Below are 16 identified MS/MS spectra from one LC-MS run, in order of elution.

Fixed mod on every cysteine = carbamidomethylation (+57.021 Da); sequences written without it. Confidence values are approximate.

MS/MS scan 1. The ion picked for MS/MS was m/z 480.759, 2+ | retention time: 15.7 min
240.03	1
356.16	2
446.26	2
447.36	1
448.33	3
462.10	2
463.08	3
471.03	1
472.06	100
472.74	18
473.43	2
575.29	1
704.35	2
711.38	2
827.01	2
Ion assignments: 704.35 [y6] | 472.06 [p-H2O(2+)] | 472.74 [p-NH3(2+)]
Leading candidate: QKEEGTLR
How sure: 0.90
Lower-ranked matches: none in contention
Bond coverage: 1 of 7
From protein: Aminomethyltransferase (gcvT, A0A7V9Z3M7)
Residues: 276-283
Organism: Thermaerobacillus caldiproteolyticus
Order not shown by the fragments: Q1-K2, E3-R8

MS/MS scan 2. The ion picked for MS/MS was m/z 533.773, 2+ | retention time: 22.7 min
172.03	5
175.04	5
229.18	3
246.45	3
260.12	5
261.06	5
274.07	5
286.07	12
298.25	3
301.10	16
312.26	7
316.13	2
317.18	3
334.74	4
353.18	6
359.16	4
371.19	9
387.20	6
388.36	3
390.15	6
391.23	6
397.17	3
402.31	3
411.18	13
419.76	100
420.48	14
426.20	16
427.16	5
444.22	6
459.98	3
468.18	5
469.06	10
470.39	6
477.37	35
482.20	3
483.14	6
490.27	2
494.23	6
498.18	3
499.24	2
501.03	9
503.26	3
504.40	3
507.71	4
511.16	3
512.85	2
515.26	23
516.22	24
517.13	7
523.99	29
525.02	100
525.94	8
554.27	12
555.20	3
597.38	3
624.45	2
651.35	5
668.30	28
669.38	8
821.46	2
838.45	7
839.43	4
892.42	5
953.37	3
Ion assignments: 175.04 [y1] | 312.26 [y2] | 426.20 [y3] | 554.27 [y4] | 668.30 [y5] | 391.23 [y6(2+)] | 838.45 [y7] | 419.76 [y7(2+)] | 953.37 [y8] | 477.37 [y8(2+)] | 229.18 [b2] | 286.07 [b3] | 892.42 [b8] | 651.35 [y5-NH3] | 821.46 [y7-NH3] | 371.19 [a4] | 525.02 [p-H2O(2+)] | 427.16 [y3 13C] | 555.20 [y4 13C] | 669.38 [y5 13C] | 839.43 [y7 13C]
Leading candidate: IDGLNQNHR
How sure: 0.99
Lower-ranked matches: none in contention
Bond coverage: 8 of 8
From protein: Diketogulonate reductase-like aldo/keto reductase (HNR31_000002, A0A7W0BX61)
Residues: 263-271
Organism: Thermaerobacillus caldiproteolyticus
Order not shown by the fragments: none

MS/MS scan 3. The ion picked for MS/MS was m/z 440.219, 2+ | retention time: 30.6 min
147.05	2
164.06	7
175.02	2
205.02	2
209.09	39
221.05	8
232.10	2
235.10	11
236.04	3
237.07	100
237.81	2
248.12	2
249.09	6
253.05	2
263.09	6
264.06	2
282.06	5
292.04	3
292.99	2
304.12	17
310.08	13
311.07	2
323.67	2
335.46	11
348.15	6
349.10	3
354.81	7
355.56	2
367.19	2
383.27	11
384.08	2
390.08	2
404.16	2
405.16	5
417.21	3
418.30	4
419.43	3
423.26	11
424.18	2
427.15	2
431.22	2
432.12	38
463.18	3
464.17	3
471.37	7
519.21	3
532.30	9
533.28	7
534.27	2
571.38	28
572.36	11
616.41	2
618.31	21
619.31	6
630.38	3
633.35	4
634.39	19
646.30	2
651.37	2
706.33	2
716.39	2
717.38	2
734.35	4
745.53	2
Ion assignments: 304.12 [y2] | 417.21 [y3] | 532.30 [y4] | 335.46 [y5(2+)] | 348.15 [b3] | 463.18 [b4] | 651.37 [y5-H2O] | 432.12 [p-NH3(2+)]
Leading candidate: (-17.03)-QVHDIER
How sure: 0.90
Lower-ranked matches: none in contention
Bond coverage: 4 of 6
From protein: 3-ketoacyl-ACP reductase (HNR31_000995, A0A7W0BY41)
Residues: 65-71
Organism: Thermaerobacillus caldiproteolyticus
Order not shown by the fragments: Q1-V2, E6-R7

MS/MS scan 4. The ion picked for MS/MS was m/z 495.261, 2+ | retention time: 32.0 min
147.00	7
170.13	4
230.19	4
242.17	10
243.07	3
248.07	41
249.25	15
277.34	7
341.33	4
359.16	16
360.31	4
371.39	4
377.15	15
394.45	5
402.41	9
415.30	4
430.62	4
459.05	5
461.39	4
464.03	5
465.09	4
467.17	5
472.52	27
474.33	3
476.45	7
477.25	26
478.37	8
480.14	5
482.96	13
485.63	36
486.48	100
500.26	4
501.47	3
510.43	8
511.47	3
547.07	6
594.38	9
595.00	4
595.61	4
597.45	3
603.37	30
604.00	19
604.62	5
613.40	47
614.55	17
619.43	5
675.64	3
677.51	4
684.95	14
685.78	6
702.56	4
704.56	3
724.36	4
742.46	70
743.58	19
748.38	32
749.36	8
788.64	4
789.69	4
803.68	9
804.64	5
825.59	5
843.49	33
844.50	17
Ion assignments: 248.07 [y2] | 377.15 [y3] | 748.38 [y6] | 242.17 [b2] | 371.39 [b3] | 500.26 [b4] | 613.40 [b5] | 742.46 [b6] | 843.49 [b7] | 230.19 [y2-H2O] | 359.16 [y3-H2O] | 724.36 [b6-H2O] | 486.48 [p-H2O(2+)] | 360.31 [y3-H2O 13C] | 614.55 [b5 13C] | 743.58 [b6 13C] | 749.36 [y6 13C] | 844.50 [b7 13C]
Leading candidate: LKEELETQ
How sure: 0.99
Lower-ranked matches: none in contention
Bond coverage: 6 of 7
From protein: Porphobilinogen deaminase (hemC, A0A7W0BZ25)
Residues: 304-311
Organism: Thermaerobacillus caldiproteolyticus
Order not shown by the fragments: L1-K2

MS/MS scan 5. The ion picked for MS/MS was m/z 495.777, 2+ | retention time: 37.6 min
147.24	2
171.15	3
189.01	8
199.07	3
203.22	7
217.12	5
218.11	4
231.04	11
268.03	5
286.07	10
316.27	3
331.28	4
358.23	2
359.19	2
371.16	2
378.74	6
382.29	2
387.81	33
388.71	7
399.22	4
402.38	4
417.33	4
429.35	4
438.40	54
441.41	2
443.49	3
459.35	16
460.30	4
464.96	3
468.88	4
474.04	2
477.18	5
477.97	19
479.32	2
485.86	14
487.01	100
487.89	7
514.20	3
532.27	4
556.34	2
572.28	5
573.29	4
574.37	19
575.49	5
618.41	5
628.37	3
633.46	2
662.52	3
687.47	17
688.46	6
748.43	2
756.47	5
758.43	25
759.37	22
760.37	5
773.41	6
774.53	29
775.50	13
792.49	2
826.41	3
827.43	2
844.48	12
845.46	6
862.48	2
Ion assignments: 147.24 [y1] | 331.28 [y3] | 459.35 [y4] | 574.37 [y5] | 687.47 [y6] | 774.53 [y7] | 387.81 [y7(2+)] | 438.40 [y8(2+)] | 217.12 [b2] | 417.33 [b4] | 532.27 [b5] | 773.41 [b7] | 844.48 [b8] | 556.34 [y5-H2O] | 199.07 [b2-H2O] | 286.07 [b3-H2O] | 399.22 [b4-H2O] | 514.20 [b5-H2O] | 826.41 [b8-H2O] | 189.01 [a2] | 487.01 [p-H2O(2+)] | 460.30 [y4 13C] | 575.49 [y5 13C] | 688.46 [y6 13C] | 775.50 [y7 13C] | 845.46 [b8 13C]
Leading candidate: DTSLDKLAK
How sure: 0.99
Lower-ranked matches: none in contention
Bond coverage: 8 of 8
From protein: acetyl-CoA C-acetyltransferase (HNR31_001210, A0A7V9Z5R7)
Residues: 223-231
Organism: Thermaerobacillus caldiproteolyticus
Order not shown by the fragments: none

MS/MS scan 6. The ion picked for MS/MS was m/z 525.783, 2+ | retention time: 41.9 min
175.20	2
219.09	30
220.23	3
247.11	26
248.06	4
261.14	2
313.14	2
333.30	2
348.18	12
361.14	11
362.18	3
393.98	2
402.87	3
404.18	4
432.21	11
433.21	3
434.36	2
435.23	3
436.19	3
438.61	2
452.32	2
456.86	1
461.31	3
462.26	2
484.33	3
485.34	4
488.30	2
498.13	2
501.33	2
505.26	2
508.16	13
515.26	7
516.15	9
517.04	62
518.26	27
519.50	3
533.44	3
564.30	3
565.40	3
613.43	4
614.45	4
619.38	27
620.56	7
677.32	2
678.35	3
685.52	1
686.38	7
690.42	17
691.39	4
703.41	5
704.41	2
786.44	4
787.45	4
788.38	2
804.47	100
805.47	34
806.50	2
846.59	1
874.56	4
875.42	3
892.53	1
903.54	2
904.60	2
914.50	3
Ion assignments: 261.14 [y2] | 348.18 [y3] | 461.31 [y4] | 518.26 [y5] | 619.38 [y6] | 690.42 [y7] | 804.47 [y8] | 903.54 [y9] | 247.11 [b2] | 361.14 [b3] | 432.21 [b4] | 703.41 [b7] | 786.44 [y8-H2O] | 515.26 [b5-H2O] | 516.15 [b5-NH3] | 686.38 [b7-NH3] | 219.09 [a2] | 333.30 [a3] | 404.18 [a4] | 505.26 [a5] | 517.04 [p-H2O(2+)] | 362.18 [b3 13C] | 433.21 [b4 13C] | 620.56 [y6 13C] | 691.39 [y7 13C] | 704.41 [b7 13C] | 805.47 [y8 13C]
Leading candidate: FVNATGLSNK
How sure: 0.99
Lower-ranked matches: none in contention
Bond coverage: 8 of 9
From protein: serine-type D-Ala-D-Ala carboxypeptidase (HNR31_003774, A0A7V9ZA98)
Residues: 167-176
Organism: Thermaerobacillus caldiproteolyticus
Order not shown by the fragments: N9-K10

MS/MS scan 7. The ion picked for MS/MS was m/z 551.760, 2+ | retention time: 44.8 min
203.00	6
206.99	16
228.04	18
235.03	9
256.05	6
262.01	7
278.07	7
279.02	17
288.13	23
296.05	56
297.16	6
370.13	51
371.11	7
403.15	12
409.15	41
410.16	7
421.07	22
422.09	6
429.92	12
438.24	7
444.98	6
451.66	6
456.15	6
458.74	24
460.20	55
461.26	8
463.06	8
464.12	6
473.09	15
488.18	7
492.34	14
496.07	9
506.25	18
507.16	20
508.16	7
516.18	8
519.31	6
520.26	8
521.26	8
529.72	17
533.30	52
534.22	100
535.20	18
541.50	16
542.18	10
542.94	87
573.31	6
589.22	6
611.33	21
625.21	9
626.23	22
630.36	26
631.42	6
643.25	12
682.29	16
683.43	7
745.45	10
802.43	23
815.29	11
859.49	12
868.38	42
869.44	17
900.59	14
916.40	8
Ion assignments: 288.13 [y2] | 403.15 [y3] | 460.20 [y4] | 573.31 [y5] | 630.36 [y6] | 745.45 [y7] | 802.43 [y8] | 916.40 [y9] | 458.74 [y9(2+)] | 473.09 [b5] | 643.25 [b7] | 815.29 [b9] | 456.15 [b5-NH3] | 625.21 [b7-H2O] | 626.23 [b7-NH3] | 682.29 [b8-H2O] | 542.94 [p-H2O(2+)] | 461.26 [y4 13C] | 631.42 [y6 13C] | 683.43 [b8-H2O 13C]
Leading candidate: DANGDGIGDIR
How sure: 0.99
Lower-ranked matches: none in contention
Bond coverage: 8 of 10
From protein: oligo-1,6-glucosidase (HNR31_001490, A0A7W0C023)
Residues: 21-31
Organism: Thermaerobacillus caldiproteolyticus
Order not shown by the fragments: D1-A2, I10-R11

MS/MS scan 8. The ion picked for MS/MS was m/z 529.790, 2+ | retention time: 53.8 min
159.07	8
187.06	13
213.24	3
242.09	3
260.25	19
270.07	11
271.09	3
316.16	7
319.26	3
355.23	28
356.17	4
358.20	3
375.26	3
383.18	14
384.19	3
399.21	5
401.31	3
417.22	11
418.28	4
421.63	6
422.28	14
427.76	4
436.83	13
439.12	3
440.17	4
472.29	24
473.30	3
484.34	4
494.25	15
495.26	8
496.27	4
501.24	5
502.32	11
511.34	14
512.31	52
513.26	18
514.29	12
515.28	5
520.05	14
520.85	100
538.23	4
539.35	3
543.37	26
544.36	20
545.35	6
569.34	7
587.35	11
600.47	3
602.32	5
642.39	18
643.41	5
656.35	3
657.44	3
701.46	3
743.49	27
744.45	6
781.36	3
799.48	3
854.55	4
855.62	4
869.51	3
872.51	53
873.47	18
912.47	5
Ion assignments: 260.25 [y2] | 375.26 [y3] | 472.29 [y4] | 642.39 [y6] | 743.49 [y7] | 872.51 [y8] | 436.83 [y8(2+)] | 187.06 [b2] | 316.16 [b3] | 417.22 [b4] | 587.35 [b6] | 799.48 [b8] | 912.47 [b9] | 358.20 [y3-NH3] | 511.34 [y5-H2O] | 854.55 [y8-H2O] | 399.21 [b4-H2O] | 569.34 [b6-H2O] | 781.36 [b8-H2O] | 159.07 [a2] | 502.32 [a5] | 656.35 [a7] | 512.31 [b5-H2O or y5-NH3] | 520.85 [p-H2O(2+)] | 418.28 [b4 13C] | 473.30 [y4 13C] | 643.41 [y6 13C] | 744.45 [y7 13C] | 873.47 [y8 13C]
Leading candidate: SVETIGPDIK
How sure: 0.99
Lower-ranked matches: none in contention
Bond coverage: 7 of 9
From protein: Riboflavin biosynthesis protein RibD (HNR31_000058, A0A7W0BWE1)
Residues: 346-355
Organism: Thermaerobacillus caldiproteolyticus
Order not shown by the fragments: S1-V2, I5-G6

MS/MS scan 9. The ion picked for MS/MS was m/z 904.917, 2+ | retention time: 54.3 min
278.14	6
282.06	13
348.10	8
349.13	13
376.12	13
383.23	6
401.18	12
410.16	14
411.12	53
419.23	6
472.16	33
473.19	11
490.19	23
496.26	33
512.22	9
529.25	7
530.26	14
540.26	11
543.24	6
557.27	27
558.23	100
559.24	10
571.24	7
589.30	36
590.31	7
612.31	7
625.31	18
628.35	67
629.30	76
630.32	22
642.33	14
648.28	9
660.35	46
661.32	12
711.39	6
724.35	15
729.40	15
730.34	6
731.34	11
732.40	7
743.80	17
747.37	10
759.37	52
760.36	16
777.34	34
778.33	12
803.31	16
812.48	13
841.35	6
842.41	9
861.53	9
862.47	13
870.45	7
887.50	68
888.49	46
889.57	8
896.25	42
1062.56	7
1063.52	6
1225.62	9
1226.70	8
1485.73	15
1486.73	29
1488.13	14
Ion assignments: 1062.56 [y10] | 1225.62 [y11] | 1485.73 [y13] | 747.37 [b6] | 861.53 [b7] | 729.40 [b6-H2O] | 896.25 [p-H2O(2+)] | 730.34 [b6-H2O 13C] | 1226.70 [y11 13C]
Leading candidate: EGHPYYNTDCVVIGGK
How sure: 0.90
Lower-ranked matches: none in contention
Bond coverage: 4 of 15
From protein: Thioredoxin reductase (NADPH) (HNR31_001772, A0A7V9Z6N7)
Residues: 151-166
Organism: Thermaerobacillus caldiproteolyticus
Order not shown by the fragments: E1-H3, P4-Y5, T8-K16

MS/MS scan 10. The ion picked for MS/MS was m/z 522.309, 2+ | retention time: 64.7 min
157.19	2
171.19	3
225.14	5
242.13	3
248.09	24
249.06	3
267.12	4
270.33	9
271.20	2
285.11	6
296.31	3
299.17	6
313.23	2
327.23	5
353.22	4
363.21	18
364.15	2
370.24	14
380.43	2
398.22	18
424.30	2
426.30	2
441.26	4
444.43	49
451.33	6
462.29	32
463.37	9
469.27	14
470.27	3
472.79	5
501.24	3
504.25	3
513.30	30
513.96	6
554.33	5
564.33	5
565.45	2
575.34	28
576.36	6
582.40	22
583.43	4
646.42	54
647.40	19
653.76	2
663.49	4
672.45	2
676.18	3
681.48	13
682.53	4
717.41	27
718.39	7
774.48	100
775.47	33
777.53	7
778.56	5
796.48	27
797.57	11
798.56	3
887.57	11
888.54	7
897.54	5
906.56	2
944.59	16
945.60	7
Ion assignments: 248.09 [y2] | 363.21 [y3] | 462.29 [y4] | 575.34 [y5] | 646.42 [y6] | 717.41 [y7] | 774.48 [y8] | 887.57 [y9] | 444.43 [y9(2+)] | 944.59 [y10] | 472.79 [y10(2+)] | 157.19 [b2] | 270.33 [b3] | 327.23 [b4] | 398.22 [b5] | 469.27 [b6] | 582.40 [b7] | 681.48 [b8] | 796.48 [b9] | 897.54 [b10] | 451.33 [b6-H2O] | 564.33 [b7-H2O] | 663.49 [b8-H2O] | 242.13 [a3] | 299.17 [a4] | 370.24 [a5] | 441.26 [a6] | 513.30 [p-H2O(2+)] | 364.15 [y3 13C] | 463.37 [y4 13C] | 470.27 [b6 13C] | 565.45 [b7-H2O 13C] | 576.36 [y5 13C] | 583.43 [b7 13C] | 647.40 [y6 13C] | 682.53 [b8 13C] | 718.39 [y7 13C] | 775.47 [y8 13C] | 797.57 [b9 13C] | 888.54 [y9 13C] | 945.60 [y10 13C]
Leading candidate: VGIGAAIVDTK
How sure: 0.99
Lower-ranked matches: none in contention
Bond coverage: 10 of 10
From protein: Sporulation-control protein (HNR31_002196, A0A7W0BYX0)
Residues: 11-21
Organism: Thermaerobacillus caldiproteolyticus
Order not shown by the fragments: none

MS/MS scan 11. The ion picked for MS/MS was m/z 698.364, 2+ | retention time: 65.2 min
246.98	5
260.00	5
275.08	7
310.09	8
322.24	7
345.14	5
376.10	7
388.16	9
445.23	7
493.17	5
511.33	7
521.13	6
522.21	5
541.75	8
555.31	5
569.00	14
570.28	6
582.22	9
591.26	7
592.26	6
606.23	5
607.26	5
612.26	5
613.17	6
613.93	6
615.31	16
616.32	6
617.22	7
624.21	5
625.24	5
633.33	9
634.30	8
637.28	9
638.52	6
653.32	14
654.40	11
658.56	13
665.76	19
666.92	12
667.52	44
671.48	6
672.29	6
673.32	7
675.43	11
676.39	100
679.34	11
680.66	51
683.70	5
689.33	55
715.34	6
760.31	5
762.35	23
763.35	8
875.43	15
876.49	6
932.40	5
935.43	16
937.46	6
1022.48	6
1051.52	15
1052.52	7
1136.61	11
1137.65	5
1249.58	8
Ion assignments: 345.14 [y3] | 615.31 [y5] | 762.35 [y6] | 875.43 [y7] | 1022.48 [y8] | 1136.61 [y9] | 569.00 [y9(2+)] | 633.33 [y10(2+)] | 260.00 [b2] | 521.13 [b4] | 634.30 [b5] | 937.46 [b7] | 1051.52 [b8] | 1249.58 [b10] | 617.22 [b5-NH3] | 493.17 [a4] | 689.33 [p-H2O(2+)] | 876.49 [y7 13C] | 1052.52 [b8 13C] | 1137.65 [y9 13C]
Leading candidate: MQNFIFRNPTK
How sure: 0.99
Lower-ranked matches: none in contention
Bond coverage: 9 of 10
From protein: long-chain-alcohol dehydrogenase (HNR31_002379, A0A7W0C0N7)
Residues: 1-11
Organism: Thermaerobacillus caldiproteolyticus
Order not shown by the fragments: P9-T10

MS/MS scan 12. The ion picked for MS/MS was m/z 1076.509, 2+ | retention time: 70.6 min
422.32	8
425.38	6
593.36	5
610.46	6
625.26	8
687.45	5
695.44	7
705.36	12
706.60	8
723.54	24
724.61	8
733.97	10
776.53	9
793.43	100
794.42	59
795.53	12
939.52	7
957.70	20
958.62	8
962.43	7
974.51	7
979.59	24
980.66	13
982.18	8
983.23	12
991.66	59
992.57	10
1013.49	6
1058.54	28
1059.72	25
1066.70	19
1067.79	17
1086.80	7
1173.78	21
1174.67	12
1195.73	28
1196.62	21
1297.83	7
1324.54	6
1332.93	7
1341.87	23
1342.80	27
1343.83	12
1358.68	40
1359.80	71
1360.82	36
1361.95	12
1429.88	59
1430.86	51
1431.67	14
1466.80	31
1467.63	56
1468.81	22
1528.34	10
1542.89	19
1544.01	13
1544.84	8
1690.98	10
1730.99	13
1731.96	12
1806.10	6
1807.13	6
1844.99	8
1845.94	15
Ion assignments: 625.26 [y5] | 793.43 [y7] | 979.59 [y8] | 1066.70 [y9] | 1195.73 [y10] | 1358.68 [y11] | 1429.88 [y12] | 1542.89 [y13] | 1730.99 [y15] | 1844.99 [y16] | 991.66 [y17(2+)] | 422.32 [b4] | 610.46 [b6] | 723.54 [b7] | 957.70 [b9] | 1086.80 [b10] | 1173.78 [b11] | 1359.80 [b12] | 1690.98 [b15] | 1806.10 [b16] | 593.36 [b6-NH3] | 705.36 [b7-H2O] | 939.52 [b9-H2O] | 1342.80 [b12-NH3] | 695.44 [a7] | 776.53 [b8-H2O or y7-NH3] | 1341.87 [b12-H2O or y11-NH3] | 724.61 [b7 13C] | 794.42 [y7 13C] | 958.62 [b9 13C] | 980.66 [y8 13C] | 1174.67 [b11 13C] | 1196.62 [y10 13C] | 1343.83 [b12-NH3 13C] | 1360.82 [b12 13C] | 1430.86 [y12 13C] | 1544.01 [y13 13C] | 1731.96 [y15 13C] | 1807.13 [b16 13C]
Leading candidate: LGHNSTIAYESWPAYDEAK
How sure: 0.90
Lower-ranked matches: none in contention
Bond coverage: 13 of 18
From protein: Leucine--tRNA ligase (leuS, A0A7W0BWU9)
Residues: 721-739
Organism: Thermaerobacillus caldiproteolyticus
Order not shown by the fragments: L1-G2, S5-T6, P13-A14, E17-K19

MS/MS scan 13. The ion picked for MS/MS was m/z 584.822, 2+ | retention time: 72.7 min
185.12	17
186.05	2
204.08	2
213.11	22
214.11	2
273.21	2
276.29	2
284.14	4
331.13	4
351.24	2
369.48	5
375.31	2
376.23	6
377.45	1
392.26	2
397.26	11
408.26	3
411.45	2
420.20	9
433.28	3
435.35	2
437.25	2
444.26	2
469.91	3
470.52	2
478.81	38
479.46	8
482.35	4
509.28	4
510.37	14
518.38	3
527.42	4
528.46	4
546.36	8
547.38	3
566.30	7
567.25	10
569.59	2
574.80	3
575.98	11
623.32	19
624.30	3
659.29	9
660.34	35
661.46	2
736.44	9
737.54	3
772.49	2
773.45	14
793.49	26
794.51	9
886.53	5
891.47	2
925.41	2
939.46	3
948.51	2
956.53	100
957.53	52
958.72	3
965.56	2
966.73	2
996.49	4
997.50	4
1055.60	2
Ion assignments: 351.24 [y3] | 408.26 [y4] | 509.28 [y5] | 623.32 [y6] | 736.44 [y7] | 793.49 [y8] | 397.26 [y8(2+)] | 956.53 [y9] | 478.81 [y9(2+)] | 1055.60 [y10] | 213.11 [b2] | 376.23 [b3] | 433.28 [b4] | 546.36 [b5] | 660.34 [b6] | 965.56 [b9] | 939.46 [y9-NH3] | 948.51 [b9-NH3] | 185.12 [a2] | 518.38 [a5] | 575.98 [p-H2O(2+)] | 547.38 [b5 13C] | 624.30 [y6 13C] | 661.46 [b6 13C] | 737.54 [y7 13C] | 794.51 [y8 13C] | 957.53 [y9 13C]
Leading candidate: IVYGINTGFGK
How sure: 0.99
Lower-ranked matches: none in contention
Bond coverage: 9 of 10
From protein: Histidine ammonia-lyase (hutH, A0A7V9Z9Q0)
Residues: 50-60
Organism: Thermaerobacillus caldiproteolyticus
Order not shown by the fragments: G10-K11

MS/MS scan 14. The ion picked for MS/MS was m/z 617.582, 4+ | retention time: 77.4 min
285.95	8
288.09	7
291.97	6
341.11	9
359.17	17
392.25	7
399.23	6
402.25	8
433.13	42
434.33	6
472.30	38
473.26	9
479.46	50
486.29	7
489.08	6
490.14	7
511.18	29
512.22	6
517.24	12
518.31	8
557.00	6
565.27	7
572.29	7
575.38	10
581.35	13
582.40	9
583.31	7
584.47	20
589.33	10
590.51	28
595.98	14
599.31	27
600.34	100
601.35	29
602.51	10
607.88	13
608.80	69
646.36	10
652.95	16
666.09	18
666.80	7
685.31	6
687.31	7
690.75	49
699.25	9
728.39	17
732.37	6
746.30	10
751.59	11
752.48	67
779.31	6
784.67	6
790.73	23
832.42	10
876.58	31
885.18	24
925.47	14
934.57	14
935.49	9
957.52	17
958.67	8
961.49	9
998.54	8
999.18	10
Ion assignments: 288.09 [y2] | 359.17 [y3] | 472.30 [y4] | 600.34 [y5] | 652.95 [y18(3+)] | 690.75 [y19(3+)] | 285.95 [b3] | 399.23 [b4] | 885.18 [b17(2+)] | 590.51 [b17(3+)] | 934.57 [b18(2+)] | 998.54 [b19(2+)] | 925.47 [b18-H2O(2+)] | 699.25 [y6 or b13(2+)] | 473.26 [y4 13C] | 601.35 [y5 13C]
Leading candidate: VDAILLTHGHSDHVGDTVQLALR
How sure: 0.99
Lower-ranked matches: none in contention
Bond coverage: 8 of 22
From protein: UPF0173 metal-dependent hydrolase HNR31_000553 (HNR31_000553, A0A7W0BWT1)
Residues: 41-63
Organism: Thermaerobacillus caldiproteolyticus
Order not shown by the fragments: V1-A3, L6-T17, L22-R23

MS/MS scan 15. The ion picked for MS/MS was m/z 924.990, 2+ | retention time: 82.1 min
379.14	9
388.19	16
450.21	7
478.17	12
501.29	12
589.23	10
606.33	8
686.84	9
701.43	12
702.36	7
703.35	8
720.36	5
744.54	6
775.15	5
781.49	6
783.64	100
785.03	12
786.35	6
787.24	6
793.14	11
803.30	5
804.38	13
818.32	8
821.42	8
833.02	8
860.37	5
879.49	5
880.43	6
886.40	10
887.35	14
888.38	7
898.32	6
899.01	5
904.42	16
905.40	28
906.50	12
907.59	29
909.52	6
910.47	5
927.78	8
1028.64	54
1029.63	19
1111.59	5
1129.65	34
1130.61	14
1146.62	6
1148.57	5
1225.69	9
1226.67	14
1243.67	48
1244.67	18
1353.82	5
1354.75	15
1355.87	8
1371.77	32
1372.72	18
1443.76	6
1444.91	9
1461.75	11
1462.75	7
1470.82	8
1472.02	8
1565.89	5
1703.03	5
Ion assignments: 388.19 [y3] | 501.29 [y4] | 701.43 [y6] | 1028.64 [y9] | 1129.65 [y10] | 1243.67 [y11] | 1371.77 [y12] | 686.84 [y12(2+)] | 1470.82 [y13] | 793.14 [y14(2+)] | 379.14 [b3] | 478.17 [b4] | 606.33 [b5] | 720.36 [b6] | 821.42 [b7] | 1148.57 [b10] | 1461.75 [b13] | 1703.03 [b15] | 909.52 [y8-H2O] | 1111.59 [y10-H2O] | 1225.69 [y11-H2O] | 1226.67 [y11-NH3] | 1353.82 [y12-H2O] | 1354.75 [y12-NH3] | 589.23 [b5-NH3] | 703.35 [b6-NH3] | 803.30 [b7-H2O] | 804.38 [b7-NH3] | 904.42 [b8-H2O] | 905.40 [b8-NH3] | 1443.76 [b13-H2O] | 450.21 [a4] | 906.50 [b8-NH3 13C] | 1029.63 [y9 13C] | 1130.61 [y10 13C] | 1244.67 [y11 13C] | 1355.87 [y12-NH3 13C] | 1372.72 [y12 13C] | 1462.75 [b13 13C]
Leading candidate: TYNVQNTTPESLILQK
How sure: 0.99
Lower-ranked matches: none in contention
Bond coverage: 10 of 15
From protein: UDP-N-acetylmuramoyl-L-alanyl-D-glutamate--2,6-diaminopimelate ligase (murE, A0A7V9Z4W7)
Residues: 144-159
Organism: Thermaerobacillus caldiproteolyticus
Order not shown by the fragments: T1-Y2, T8-E10, S11-L12, L14-Q15

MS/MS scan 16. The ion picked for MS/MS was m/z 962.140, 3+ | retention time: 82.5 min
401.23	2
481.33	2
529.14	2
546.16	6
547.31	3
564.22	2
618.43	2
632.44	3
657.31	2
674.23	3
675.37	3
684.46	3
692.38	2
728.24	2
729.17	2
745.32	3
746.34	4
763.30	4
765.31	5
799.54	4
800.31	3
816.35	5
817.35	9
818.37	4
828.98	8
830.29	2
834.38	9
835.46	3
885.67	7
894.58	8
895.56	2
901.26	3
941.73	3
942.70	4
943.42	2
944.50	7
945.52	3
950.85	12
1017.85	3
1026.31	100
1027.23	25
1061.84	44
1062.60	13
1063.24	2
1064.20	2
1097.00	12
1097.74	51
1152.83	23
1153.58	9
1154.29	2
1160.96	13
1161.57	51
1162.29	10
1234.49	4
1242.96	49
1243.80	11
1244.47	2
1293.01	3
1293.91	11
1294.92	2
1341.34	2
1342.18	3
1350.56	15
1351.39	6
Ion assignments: 481.33 [y4] | 618.43 [y5] | 765.31 [y6] | 885.67 [y16(2+)] | 1026.31 [y19(2+)] | 1061.84 [y20(2+)] | 1097.00 [y21(2+)] | 1161.57 [y22(2+)] | 1242.96 [y23(2+)] | 1350.56 [y25(2+)] | 401.23 [b4] | 564.22 [b5] | 692.38 [b6] | 763.30 [b7] | 834.38 [b8] | 894.58 [y25-H2O(3+)] | 546.16 [b5-H2O] | 674.23 [b6-H2O] | 675.37 [b6-NH3] | 745.32 [b7-H2O] | 746.34 [b7-NH3] | 816.35 [b8-H2O] | 817.35 [b8-NH3] | 818.37 [b8-NH3 13C] | 835.46 [b8 13C]
Leading candidate: GQNTYQAAPAILGQQGYTSAVFHGNYK
How sure: 0.99
Lower-ranked matches: none in contention
Bond coverage: 10 of 26
From protein: Lipoteichoic acid synthase (HNR31_003117, A0A7V9Z954)
Residues: 331-357
Organism: Thermaerobacillus caldiproteolyticus
Order not shown by the fragments: G1-Q2, N3-T4, P9-I11, L12-V21, G24-K27

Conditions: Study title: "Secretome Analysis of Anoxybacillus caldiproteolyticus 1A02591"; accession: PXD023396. Organism: Thermaerobacillus caldiproteolyticus. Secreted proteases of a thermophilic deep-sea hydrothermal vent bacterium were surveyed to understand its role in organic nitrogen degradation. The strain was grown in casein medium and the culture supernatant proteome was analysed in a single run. Recorded for this sample: strain: 1A02591; material: culture supernatant (secretome); medium: casein medium (0.3% casein, 0.2% yeast extract, artificial seawater, pH 7.5); time: 12 h growth at 55°C; extract: TCA/acetone precipitated proteins, trypsin digest; genome: JAEILW000000000. Proteolysis was carried out with trypsin. Fragment spectra were generated by CID and measured on LTQ Orbitrap Elite. Fragment masses are of low resolution, good to about 0.5 m/z.